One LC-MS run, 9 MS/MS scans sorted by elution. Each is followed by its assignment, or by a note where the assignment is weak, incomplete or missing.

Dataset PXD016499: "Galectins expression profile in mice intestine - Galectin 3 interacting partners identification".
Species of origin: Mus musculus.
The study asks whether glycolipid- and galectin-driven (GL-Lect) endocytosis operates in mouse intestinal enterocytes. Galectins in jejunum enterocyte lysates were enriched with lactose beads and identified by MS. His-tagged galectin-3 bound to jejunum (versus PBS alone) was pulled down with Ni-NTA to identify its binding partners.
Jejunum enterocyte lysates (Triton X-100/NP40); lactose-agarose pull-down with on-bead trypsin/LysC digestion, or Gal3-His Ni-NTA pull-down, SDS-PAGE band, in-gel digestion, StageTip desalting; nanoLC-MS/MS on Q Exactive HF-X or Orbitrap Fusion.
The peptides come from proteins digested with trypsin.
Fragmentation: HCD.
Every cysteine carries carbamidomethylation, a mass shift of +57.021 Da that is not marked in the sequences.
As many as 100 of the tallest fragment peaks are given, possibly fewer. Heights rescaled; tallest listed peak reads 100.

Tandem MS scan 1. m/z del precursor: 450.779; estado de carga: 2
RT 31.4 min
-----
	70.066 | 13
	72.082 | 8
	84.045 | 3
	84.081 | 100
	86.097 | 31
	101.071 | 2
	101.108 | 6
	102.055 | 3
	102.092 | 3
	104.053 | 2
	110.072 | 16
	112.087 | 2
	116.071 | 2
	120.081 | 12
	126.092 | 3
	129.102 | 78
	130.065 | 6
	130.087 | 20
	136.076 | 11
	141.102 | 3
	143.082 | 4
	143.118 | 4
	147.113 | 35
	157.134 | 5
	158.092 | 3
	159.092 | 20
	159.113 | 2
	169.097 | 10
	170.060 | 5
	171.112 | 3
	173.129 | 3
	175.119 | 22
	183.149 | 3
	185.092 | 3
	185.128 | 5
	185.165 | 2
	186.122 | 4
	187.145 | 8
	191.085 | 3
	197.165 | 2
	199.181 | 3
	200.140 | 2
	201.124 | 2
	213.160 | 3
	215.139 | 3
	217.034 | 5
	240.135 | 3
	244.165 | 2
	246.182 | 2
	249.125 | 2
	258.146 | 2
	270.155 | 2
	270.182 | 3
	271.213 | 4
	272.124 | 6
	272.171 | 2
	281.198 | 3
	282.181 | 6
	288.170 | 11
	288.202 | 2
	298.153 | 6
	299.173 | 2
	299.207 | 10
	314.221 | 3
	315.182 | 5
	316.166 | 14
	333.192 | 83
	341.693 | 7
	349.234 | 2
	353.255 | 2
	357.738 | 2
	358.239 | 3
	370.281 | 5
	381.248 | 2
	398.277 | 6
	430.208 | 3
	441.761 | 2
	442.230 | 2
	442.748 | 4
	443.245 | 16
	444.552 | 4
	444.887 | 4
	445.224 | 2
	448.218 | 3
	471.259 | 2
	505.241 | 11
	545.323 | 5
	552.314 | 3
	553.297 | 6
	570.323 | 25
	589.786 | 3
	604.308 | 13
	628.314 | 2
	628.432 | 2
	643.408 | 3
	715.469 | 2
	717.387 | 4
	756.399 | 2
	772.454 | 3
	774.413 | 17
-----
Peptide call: KEIEILR
Estimated probability: 40%
Lower-ranked matches: KELELLR [40%]
Marked peaks for the leading candidate:
- 84.045: immonium E-H2O
- 84.081: immonium K-NH3
- 86.097: immonium L/I
- 101.108: a1
- 102.055: immonium E
- 112.087: immonium R-NH3
- 158.092: y1-NH3
- 175.119: y1
- 240.135: b2-H2O
- 258.146: b2
- 288.202: y2
- 643.408: y5
- 772.454: y6

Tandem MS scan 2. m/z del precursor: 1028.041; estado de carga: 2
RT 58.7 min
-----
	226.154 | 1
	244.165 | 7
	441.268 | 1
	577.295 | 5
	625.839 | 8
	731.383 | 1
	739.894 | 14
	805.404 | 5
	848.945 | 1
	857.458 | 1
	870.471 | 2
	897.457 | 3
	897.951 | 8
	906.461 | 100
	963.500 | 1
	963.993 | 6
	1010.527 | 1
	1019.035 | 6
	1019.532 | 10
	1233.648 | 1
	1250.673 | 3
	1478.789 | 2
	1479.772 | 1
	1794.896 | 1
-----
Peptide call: RQRPIHLSFDIDAFDPK
Estimated probability: 90%
Lower-ranked matches: none found
Bond coverage: 5 of 16
Taxon: Mus musculus
Order not fixed by the main ion series: R1-R3, P4-D10, I11-D12, A13-F14, P16-K17
Marked peaks:
- 226.154: y2-H2O
- 244.165: y2
- 441.268: b3
- 577.295: y5
- 625.839: b10++
- 731.383: b12-NH3++
- 739.894: b12++
- 805.404: y7
- 848.945: b14++
- 897.457: b15-H2O++
- 897.951: b15-NH3++
- 906.461: b15++
- 1019.035: precursor-H2O++
- 1019.532: precursor-NH3++
- 1233.648: b10-NH3
- 1250.673: b10
- 1478.789: b12
- 1794.896: b15-NH3

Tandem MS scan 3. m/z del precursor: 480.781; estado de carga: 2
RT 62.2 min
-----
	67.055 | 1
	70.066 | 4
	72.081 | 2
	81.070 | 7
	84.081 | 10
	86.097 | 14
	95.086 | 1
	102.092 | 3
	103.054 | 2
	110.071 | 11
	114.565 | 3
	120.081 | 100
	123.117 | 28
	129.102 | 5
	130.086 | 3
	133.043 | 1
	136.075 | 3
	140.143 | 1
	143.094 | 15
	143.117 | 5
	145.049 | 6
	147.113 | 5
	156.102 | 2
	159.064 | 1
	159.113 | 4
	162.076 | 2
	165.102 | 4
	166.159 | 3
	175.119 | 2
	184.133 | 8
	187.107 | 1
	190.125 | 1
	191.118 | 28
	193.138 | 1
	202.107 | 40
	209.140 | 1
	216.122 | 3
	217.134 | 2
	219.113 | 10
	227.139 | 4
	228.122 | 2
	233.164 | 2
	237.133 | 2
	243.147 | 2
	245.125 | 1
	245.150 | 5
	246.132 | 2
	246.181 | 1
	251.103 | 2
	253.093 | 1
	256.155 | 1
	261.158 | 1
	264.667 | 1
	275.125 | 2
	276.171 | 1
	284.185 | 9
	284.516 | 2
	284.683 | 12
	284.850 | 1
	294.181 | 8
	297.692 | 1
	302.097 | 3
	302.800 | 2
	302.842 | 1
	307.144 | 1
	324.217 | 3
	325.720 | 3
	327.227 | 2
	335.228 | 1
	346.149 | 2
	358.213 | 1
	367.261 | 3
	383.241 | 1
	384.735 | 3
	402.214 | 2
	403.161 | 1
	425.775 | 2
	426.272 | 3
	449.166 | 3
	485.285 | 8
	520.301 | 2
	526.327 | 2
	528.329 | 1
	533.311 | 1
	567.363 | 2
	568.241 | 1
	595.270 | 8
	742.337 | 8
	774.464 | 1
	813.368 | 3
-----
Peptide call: SVLQLLCK
Estimated probability: 90%
Lower-ranked matches: none found
Bond coverage: 4 of 7
Taxon: Mus musculus
Order not fixed by the main ion series: S1-V2, L3-Q4
Marked peaks:
- 72.081: immonium V
- 84.081: immonium K-NH3
- 86.097: immonium L/I
- 129.102: y1-H2O
- 130.086: y1-NH3
- 133.043: immonium C(cam)
- 147.113: y1
- 159.113: a2
- 187.107: b2
- 307.144: y2
- 402.214: y3-H2O
- 533.311: y4

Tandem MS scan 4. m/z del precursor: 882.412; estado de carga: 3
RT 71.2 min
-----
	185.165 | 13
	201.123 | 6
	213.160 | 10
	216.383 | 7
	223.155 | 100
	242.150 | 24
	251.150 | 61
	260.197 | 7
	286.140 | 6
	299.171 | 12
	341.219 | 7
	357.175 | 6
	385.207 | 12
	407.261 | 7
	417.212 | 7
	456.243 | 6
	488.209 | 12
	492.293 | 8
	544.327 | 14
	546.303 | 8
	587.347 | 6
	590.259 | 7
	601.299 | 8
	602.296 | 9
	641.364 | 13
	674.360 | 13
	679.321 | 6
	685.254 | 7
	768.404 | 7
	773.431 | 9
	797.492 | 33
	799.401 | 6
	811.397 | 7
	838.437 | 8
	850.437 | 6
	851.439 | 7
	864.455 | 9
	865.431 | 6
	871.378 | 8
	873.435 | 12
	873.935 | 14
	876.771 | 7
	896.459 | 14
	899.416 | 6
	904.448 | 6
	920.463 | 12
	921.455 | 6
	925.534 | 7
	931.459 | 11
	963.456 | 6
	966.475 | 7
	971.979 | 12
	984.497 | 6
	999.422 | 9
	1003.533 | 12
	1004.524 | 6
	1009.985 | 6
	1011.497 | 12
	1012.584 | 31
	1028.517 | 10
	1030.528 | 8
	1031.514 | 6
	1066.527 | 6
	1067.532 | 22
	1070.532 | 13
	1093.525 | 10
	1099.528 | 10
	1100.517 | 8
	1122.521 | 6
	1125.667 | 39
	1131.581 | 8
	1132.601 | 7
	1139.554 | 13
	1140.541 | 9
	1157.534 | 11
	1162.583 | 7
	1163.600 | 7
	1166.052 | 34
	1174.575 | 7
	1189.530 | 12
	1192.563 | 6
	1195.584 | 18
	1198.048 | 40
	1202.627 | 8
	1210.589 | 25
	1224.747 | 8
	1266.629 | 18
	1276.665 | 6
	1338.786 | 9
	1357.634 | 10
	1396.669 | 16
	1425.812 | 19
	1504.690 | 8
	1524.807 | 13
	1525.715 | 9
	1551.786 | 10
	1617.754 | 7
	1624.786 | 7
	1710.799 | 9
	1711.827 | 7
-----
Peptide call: HIPSSM[+15.9949]EHSVQWAQDQFEGLFR
Estimated probability: 90%
Lower-ranked matches: none found
Bond coverage: 9 of 21
Order not fixed by the main ion series: H1-I2, P3-H8, S9-Q11, F17-E18, G19-R22
Marked peaks:
- 223.155: a2
- 251.150: b2
- 385.207: int IPSS
- 492.293: y4
- 768.404: y6
- 896.459: y7
- 1011.497: y8
- 1122.521: y9-NH3
- 1139.554: y9
- 1166.052: y20-CH4SO++
- 1189.530: y20-NH3++
- 1192.563: y10-H2O
- 1198.048: y20++
- 1210.589: y10
- 1396.669: y11
- 1710.799: y14

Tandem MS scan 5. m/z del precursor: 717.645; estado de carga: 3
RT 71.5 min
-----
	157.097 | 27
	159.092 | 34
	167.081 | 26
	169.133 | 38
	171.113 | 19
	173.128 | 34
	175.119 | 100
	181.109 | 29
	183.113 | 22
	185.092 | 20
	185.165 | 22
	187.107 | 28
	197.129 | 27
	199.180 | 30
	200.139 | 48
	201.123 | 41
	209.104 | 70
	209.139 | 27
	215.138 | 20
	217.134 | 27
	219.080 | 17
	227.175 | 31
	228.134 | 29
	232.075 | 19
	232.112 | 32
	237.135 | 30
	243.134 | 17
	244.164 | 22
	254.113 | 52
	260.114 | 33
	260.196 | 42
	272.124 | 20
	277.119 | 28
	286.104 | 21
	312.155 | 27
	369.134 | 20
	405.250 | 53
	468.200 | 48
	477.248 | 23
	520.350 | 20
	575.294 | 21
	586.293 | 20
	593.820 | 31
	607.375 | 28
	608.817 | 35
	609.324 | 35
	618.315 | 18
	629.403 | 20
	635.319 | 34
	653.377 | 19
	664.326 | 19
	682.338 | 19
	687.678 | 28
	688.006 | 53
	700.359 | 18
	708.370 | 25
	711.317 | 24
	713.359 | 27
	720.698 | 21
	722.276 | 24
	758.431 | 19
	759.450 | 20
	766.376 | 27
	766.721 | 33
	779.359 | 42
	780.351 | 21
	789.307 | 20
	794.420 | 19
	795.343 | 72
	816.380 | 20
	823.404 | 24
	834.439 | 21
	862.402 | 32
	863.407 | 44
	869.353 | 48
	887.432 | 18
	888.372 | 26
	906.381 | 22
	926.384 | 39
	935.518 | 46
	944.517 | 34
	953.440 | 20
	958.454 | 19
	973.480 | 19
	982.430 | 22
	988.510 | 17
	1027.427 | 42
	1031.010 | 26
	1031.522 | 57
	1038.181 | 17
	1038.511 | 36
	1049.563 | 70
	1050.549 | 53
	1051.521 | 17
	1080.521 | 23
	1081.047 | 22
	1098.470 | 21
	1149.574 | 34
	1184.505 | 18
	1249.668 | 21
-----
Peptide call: NIEM[+15.9949]ESSVFATMCSACGLK
Estimated probability: 90%
Lower-ranked matches: none found
Bond coverage: 9 of 18
Taxon: Mus musculus
Order not fixed by the main ion series: N1-I2, E3-V8, S14-A15, C16-G17, L18-K19
Marked peaks:
- 200.139: a2
- 228.134: b2
- 260.196: y2
- 477.248: y4
- 635.319: y6
- 789.307: b7-H2O
- 795.343: y7
- 888.372: b8-H2O
- 906.381: b8
- 926.384: y8
- 1027.427: y9
- 1098.470: y10

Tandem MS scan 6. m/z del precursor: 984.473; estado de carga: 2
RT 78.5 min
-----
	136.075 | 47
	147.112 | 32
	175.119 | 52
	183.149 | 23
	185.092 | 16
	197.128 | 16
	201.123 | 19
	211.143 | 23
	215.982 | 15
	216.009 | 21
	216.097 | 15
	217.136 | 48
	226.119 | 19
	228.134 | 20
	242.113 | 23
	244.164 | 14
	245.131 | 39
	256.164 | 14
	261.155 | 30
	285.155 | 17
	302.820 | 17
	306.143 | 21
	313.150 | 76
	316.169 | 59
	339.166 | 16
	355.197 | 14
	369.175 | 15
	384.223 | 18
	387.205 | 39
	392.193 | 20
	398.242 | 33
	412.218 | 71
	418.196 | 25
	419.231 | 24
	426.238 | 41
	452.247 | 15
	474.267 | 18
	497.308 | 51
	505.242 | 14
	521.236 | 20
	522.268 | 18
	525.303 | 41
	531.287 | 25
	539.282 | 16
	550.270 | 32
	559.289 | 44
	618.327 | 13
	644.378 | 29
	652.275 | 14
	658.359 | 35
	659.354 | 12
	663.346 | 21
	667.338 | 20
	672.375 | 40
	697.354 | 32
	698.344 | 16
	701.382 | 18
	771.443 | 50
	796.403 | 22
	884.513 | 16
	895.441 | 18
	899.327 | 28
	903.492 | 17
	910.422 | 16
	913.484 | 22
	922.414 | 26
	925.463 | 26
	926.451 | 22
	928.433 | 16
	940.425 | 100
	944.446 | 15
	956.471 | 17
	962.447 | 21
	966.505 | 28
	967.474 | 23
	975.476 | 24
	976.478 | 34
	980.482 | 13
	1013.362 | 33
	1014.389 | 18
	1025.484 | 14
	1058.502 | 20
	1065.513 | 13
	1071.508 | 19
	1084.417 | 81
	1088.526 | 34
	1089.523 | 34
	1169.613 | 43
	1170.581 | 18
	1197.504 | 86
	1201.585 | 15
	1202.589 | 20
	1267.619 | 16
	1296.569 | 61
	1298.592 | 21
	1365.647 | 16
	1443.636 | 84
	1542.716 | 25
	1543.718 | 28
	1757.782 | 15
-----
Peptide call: LPSGAVFVIANSCMEMNK
Estimated probability: 99%
Lower-ranked matches: none found
Bond coverage: 13 of 17
Taxon: Mus musculus
Order not fixed by the main ion series: L1-P2, S3-G4, A10-N11, S12-C13
Marked peaks:
- 147.112: y1
- 183.149: a2
- 211.143: b2
- 216.097: int SGA
- 228.134: int GAV
- 242.113: int PSG
- 261.155: y2
- 313.150: int PSGA
- 355.197: b4
- 392.193: y3
- 412.218: int PSGAV
- 426.238: b5
- 497.308: a6
- 521.236: y4
- 525.303: b6
- 559.289: int PSGAVF
- 644.378: a7
- 652.275: y5
- 672.375: b7
- 771.443: b8
- 884.513: b9
- 899.327: y7
- 975.476: precursor-H2O++
- 1084.417: y9
- 1197.504: y10
- 1296.569: y11
- 1443.636: y12
- 1542.716: y13
- 1543.718: y13 isotope
- 1757.782: y16

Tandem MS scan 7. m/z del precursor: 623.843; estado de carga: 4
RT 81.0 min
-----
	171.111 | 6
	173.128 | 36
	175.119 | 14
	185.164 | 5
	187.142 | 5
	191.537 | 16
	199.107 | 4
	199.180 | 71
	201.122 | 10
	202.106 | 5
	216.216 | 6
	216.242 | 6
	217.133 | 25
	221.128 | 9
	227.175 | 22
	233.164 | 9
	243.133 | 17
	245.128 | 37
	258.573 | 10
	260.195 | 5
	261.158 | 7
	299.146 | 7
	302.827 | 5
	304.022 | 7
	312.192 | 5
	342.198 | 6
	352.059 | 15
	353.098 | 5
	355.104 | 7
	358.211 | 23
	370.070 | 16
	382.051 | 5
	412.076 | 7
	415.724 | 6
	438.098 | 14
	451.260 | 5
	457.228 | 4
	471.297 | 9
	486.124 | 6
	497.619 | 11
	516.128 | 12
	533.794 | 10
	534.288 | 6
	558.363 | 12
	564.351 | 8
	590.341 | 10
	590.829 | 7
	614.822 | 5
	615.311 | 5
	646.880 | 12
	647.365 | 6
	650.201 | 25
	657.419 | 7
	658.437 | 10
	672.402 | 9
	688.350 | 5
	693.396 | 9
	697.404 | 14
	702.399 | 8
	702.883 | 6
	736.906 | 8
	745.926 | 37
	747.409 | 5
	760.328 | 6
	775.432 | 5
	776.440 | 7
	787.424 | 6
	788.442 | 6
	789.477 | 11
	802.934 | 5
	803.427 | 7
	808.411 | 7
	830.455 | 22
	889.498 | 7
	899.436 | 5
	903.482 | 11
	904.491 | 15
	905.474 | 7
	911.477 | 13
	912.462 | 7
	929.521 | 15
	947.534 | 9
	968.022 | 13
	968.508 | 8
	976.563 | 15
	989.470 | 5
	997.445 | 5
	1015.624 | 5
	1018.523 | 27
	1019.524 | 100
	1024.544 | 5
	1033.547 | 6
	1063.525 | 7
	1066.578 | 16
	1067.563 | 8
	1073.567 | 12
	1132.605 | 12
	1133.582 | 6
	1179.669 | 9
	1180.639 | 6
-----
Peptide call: SLPFIIGCNPTILHVHELYIR
Estimated probability: 99%
Lower-ranked matches: none found
Bond coverage: 16 of 20
Taxon: Mus musculus
Order not fixed by the main ion series: S1-L2, P3-F4, G7-C8, Y19-I20
Marked peaks:
- 173.128: a2
- 175.119: y1
- 201.122: b2
- 312.192: int PTI
- 358.211: int LPF
- 415.724: y6++
- 451.260: y3
- 471.297: int LPFI
- 497.619: y12+++
- 533.794: y8++
- 564.351: y4
- 590.341: y9++
- 646.880: y10++
- 688.350: int PFIIGC
- 693.396: y5
- 697.404: y11++
- 745.926: y12++
- 802.934: y13++
- 830.455: y6
- 911.477: y15++
- 929.521: y7
- 968.022: y16++
- 1024.544: y17++
- 1066.578: y8
- 1179.669: y9

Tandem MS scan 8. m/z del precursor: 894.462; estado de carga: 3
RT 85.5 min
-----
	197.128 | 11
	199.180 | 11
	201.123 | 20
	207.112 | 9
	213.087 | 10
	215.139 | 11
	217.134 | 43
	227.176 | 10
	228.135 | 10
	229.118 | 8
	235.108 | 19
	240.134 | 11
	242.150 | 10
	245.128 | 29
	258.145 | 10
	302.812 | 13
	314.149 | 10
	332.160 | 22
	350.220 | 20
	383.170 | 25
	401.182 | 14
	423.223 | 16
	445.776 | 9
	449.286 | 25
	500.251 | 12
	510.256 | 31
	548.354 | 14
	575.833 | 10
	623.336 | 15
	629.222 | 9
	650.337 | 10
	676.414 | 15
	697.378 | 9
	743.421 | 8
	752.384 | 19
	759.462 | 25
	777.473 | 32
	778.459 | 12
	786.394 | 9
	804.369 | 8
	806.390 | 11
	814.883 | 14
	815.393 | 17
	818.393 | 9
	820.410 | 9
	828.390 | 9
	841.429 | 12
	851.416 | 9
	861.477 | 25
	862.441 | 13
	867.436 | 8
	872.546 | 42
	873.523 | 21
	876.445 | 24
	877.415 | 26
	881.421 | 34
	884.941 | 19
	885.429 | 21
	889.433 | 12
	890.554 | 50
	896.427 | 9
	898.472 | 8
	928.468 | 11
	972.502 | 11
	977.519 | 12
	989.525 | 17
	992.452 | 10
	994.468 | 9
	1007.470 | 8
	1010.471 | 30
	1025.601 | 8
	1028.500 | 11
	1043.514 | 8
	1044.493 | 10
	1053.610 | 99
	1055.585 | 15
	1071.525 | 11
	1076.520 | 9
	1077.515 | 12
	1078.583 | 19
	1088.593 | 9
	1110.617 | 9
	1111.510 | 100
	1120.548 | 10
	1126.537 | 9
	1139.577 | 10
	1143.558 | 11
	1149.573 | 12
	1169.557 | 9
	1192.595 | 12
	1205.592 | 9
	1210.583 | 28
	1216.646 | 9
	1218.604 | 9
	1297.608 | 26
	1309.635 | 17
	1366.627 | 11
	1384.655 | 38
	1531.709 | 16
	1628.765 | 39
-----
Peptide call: VLHVVQTLYPFSSVTEEELSFEK
Estimated probability: 99%
Lower-ranked matches: none found
Bond coverage: 18 of 22
Taxon: Mus musculus
Order not fixed by the main ion series: V1-H3, F21-K23
Marked peaks:
- 197.128: int TL-H2O
- 201.123: int VT
- 207.112: int FS-CO
- 215.139: int TL
- 217.134: int PF-CO
- 228.135: int VQ
- 235.108: int FS
- 245.128: int PF
- 258.145: y2-H2O
- 314.149: int PFS-H2O
- 332.160: int PFS
- 350.220: b3
- 423.223: y3
- 445.776: b8++
- 449.286: b4
- 510.256: y4
- 548.354: b5
- 575.833: b10++
- 623.336: y5
- 676.414: b6
- 752.384: y6
- 759.462: b7-H2O
- 777.473: b7
- 806.390: y14-NH3++
- 814.883: y14++
- 872.546: b8-H2O
- 873.523: b8-NH3
- 881.421: y7
- 890.554: b8
- 896.427: y15++
- 992.452: y8-H2O
- 994.468: y17-H2O++
- 1010.471: y8
- 1053.610: b9
- 1111.510: y9
- 1192.595: y10-H2O
- 1210.583: y10
- 1297.608: y11
- 1366.627: y12-H2O
- 1384.655: y12
- 1531.709: y13
- 1628.765: y14

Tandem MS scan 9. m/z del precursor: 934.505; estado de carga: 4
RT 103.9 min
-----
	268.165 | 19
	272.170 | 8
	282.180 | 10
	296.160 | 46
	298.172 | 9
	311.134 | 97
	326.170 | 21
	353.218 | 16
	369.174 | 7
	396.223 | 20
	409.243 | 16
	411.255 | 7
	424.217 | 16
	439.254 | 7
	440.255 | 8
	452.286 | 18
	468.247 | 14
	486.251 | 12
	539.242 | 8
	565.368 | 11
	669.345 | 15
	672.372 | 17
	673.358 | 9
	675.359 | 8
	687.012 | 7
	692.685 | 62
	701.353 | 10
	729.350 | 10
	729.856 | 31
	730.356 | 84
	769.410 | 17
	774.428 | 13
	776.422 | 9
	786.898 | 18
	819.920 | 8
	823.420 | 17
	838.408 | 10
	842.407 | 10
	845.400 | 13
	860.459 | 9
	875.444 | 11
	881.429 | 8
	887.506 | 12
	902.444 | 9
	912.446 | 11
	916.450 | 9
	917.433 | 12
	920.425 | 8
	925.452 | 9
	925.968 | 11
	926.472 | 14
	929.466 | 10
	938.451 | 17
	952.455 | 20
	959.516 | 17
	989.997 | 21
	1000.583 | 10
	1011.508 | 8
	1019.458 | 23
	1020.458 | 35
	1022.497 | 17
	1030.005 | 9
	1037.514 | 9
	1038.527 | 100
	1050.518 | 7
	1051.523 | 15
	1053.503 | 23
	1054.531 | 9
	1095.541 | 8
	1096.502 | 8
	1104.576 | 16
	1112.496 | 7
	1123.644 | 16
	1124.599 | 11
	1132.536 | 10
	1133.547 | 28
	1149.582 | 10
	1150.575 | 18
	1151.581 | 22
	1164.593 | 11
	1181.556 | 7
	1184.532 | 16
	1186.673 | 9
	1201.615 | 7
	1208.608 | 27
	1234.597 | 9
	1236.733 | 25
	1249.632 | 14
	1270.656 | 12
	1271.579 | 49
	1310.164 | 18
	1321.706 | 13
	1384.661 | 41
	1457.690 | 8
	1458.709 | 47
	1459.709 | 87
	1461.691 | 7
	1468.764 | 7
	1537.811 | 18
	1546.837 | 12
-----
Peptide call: [-17.0265]-QAQIPLAAVIKPFADIPPNETPLYLVNHGESGPVR
Estimated probability: 90%
Lower-ranked matches: none found
Bond coverage: 14 of 34
Taxon: Mus musculus
Order not fixed by the main ion series: Q1-Q3, P5-A8, V9-K11, P12-D15, P18-E20, P22-Y24, G29-R35
Marked peaks:
- 282.180: int PLA
- 311.134: b3
- 326.170: int DIP
- 353.218: int PLAA
- 396.223: a4
- 424.217: b4
- 452.286: int QIPL
- 539.242: int PPNET
- 565.368: int PLAAVI
- 692.685: y19+++
- 701.353: y7
- 769.410: y14++
- 776.422: b8
- 819.920: y15++
- 838.408: y8
- 875.444: y16-H2O++
- 952.455: y9
- 989.997: y18++
- 1030.005: y19-NH3++
- 1038.527: y19++
- 1051.523: y10
- 1104.576: y31+++
- 1164.593: y11
- 1310.164: y24++
- 1537.811: y14
- 1546.837: b15